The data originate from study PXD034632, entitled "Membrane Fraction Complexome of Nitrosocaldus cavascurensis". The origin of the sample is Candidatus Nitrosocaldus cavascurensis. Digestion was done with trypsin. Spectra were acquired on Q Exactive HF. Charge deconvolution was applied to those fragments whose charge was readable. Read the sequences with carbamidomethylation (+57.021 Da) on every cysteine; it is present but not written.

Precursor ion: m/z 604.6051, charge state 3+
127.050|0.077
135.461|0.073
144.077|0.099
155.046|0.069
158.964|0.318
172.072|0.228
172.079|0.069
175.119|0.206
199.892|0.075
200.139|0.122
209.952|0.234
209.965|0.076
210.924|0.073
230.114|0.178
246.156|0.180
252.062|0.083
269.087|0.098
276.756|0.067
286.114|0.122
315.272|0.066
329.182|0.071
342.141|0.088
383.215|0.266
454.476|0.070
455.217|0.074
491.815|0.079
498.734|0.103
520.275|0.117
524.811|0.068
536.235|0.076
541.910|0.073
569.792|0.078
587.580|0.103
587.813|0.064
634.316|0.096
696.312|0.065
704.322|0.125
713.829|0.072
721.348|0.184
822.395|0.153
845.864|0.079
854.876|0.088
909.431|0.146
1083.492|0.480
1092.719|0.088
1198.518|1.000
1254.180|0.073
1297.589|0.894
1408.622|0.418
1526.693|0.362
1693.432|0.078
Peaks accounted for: 175.12: y1 +R, 246.16: y2 +A, 383.22: y3 +H, 520.28: y4 +H, 634.32: y5 +N, 721.35: y6 +S, 822.40: y7 +T, 909.43: y8 +S, 455.22: y8^2, 498.73: y9^2 +S, 1083.49: y10 +S, 1198.52: y11 +D, 1297.59: y12 +V, 1526.69: y14 +TQ, 172.07: b2 +NG, 286.11: b3 +N, 704.32: y6-NH3, 1408.62: y13-NH3, 155.05: b2-NH3, 269.09: b3-NH3, 144.08: a2, 230.11: internal TQ, 329.18: internal TQV
Call: NGNTQVDSSSTSNHHAR (99%)
PTMs: none; Molecular formula: C69H110N28O30; Calculated mass: 1810.7943 Da; Bonds covered: 14 of 16; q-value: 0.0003; From protein: Signal peptidase I (NCAV_0292, A0A2K5APB7)